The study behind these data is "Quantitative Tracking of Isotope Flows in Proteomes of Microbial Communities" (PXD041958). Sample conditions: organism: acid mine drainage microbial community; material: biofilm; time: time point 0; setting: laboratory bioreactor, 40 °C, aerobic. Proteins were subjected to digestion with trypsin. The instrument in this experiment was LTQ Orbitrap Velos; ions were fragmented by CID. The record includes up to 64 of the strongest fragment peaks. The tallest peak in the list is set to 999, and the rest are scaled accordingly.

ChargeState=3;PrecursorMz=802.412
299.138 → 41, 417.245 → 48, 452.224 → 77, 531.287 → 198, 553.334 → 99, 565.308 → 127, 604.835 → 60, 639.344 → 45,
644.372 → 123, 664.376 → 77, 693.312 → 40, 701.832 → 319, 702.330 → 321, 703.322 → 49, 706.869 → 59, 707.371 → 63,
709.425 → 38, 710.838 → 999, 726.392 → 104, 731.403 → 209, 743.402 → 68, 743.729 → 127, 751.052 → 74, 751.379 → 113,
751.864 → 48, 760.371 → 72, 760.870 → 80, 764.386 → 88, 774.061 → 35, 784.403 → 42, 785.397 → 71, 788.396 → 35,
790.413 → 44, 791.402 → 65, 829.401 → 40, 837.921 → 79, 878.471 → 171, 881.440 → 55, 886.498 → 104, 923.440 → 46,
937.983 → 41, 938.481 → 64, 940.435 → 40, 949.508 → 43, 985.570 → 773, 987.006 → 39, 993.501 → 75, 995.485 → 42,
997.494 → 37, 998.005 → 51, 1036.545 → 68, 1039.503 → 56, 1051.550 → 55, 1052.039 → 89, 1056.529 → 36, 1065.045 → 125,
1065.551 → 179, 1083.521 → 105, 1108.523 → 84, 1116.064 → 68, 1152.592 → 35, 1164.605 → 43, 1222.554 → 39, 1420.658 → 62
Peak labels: 417.25 (y3), 531.29 (y4), 644.37 (y5), 731.40 (y6), 878.47 (y7), 993.50 (y8), 1108.52 (y9), 1420.66 (y12), 710.84 (y12++), 760.37 (y13++), 987.01 (y17++), 1065.05 (y19++), 886.50 (b8), 985.57 (b9), 706.87 (b13++), 764.39 (b14++), 837.92 (b15++), 881.44 (b16++), 937.98 (b17++), 1051.55 (b19++), 1116.06 (b20++), 701.83 (y12-H2O++), 702.33 (y12-NH3++), 751.86 (y13-NH3++), 1056.53 (y19-NH3++), 829.40 (b15-NH3++), 707.37 (b13++ iso1), 760.87 (y13++ iso1), 938.48 (b17++ iso1), 1065.55 (y19++ iso1)
ID: IYGVKPVEVPTNDDFSLNLER (prob. 0.99)
Neutral mass: 2404.214 Da
Order not fixed by the main ion series: I1-Y2, G3-V4, K5-E8, P10-N12